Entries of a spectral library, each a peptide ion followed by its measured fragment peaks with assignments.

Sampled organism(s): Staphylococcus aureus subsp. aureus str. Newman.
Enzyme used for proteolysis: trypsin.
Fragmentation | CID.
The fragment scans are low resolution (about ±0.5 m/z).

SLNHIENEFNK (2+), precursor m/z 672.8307
226.18 4
244.22 4 y2-NH3
251.20 3
252.17 4
261.18 7
262.19 4
365.34 5
373.26 3
393.30 3
407.38 3
408.34 15 y3
424.28 13 a4
452.31 26 b4
460.61 5
502.44 3
506.34 4
515.92 54 y8^2+
517.04 4
519.38 4 y4-H2O
520.44 8
537.41 27 y4
538.43 3 y4 isotope
546.76 9
547.41 7 b5-H2O
548.45 6
555.68 15
556.34 3
564.46 40
565.44 42 b5
566.38 6 b5 isotope
572.97 98 y9^2+
573.89 2
578.25 3
582.67 4
586.44 3
599.58 3
608.90 2
618.34 3
619.63 3
623.62 2
629.71 6
632.51 3
633.71 2
634.76 17
635.50 3
636.61 3
637.74 6
638.65 3
642.17 3
643.23 4
646.65 17
647.51 3
649.57 3
650.64 7
651.43 28 y5
652.40 7 y5 isotope
654.75 17
655.62 34
656.50 4
661.52 4
664.29 100 precursor-H2O^2+
664.96 20
694.53 15 b6
762.40 14 y6-H2O
763.38 8
779.92 2
780.55 86 y6
781.47 19 y6 isotope
791.63 3
808.60 5 b7
809.55 4
857.49 3
875.55 4 y7-H2O
876.66 3 y7-H2O isotope
884.57 4
885.52 3
893.58 77 y7
894.57 21 y7 isotope
919.57 3 b8-H2O
920.56 8 b8-NH3
937.56 35 b8
938.61 8 b8 isotope
1013.78 4
1030.68 26 y8
1031.71 8 y8 isotope
1056.66 3 a9
1057.71 3
1066.69 3 b9-H2O
1067.67 4 b9-NH3
1068.53 3 b9-NH3 isotope
1084.66 23 b9
1085.68 6 b9 isotope
1144.66 12 y9
1145.82 4 y9 isotope
1181.79 4
1182.78 5
1198.72 18 b10
1199.77 19
1200.79 4
1216.85 4
Probability: 99%